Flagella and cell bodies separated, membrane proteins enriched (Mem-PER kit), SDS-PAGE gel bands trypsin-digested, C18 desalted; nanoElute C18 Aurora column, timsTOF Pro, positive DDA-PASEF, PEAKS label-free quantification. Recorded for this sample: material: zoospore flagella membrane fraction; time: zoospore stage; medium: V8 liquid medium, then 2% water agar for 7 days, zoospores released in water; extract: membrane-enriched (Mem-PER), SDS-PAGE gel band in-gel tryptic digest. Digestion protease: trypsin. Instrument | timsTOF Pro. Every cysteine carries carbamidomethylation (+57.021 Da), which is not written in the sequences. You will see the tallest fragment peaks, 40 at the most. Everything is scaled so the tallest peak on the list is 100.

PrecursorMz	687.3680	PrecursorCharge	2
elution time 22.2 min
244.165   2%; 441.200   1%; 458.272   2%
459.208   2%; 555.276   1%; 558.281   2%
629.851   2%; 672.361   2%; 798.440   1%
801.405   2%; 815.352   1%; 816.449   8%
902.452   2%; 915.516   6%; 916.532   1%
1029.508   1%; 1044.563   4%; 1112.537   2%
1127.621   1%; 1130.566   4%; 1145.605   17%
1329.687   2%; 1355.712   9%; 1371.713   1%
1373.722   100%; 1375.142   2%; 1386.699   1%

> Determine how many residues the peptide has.
12 residues in total.

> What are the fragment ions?
* 244.165 = y2 +PK
* 816.449 = y7
* 915.516 = y8 +V
* 1044.563 = y9 +E
* 1145.605 = y10 +T
* 629.851 = y11++ +I
* 459.208 = b4
* 558.281 = b5 +V
* 801.405 = b7 +KD
* 1029.508 = b9 +DL
* 1130.566 = b10 +T
* 798.440 = y7-H2O
* 441.200 = b4-H2O
* 1112.537 = b10-H2O
* 1373.722 = parent

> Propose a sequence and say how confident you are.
{"DITEVKDDLTPK": "very high, 99%"}

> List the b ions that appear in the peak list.
b4, b5, b7, b9 and b10.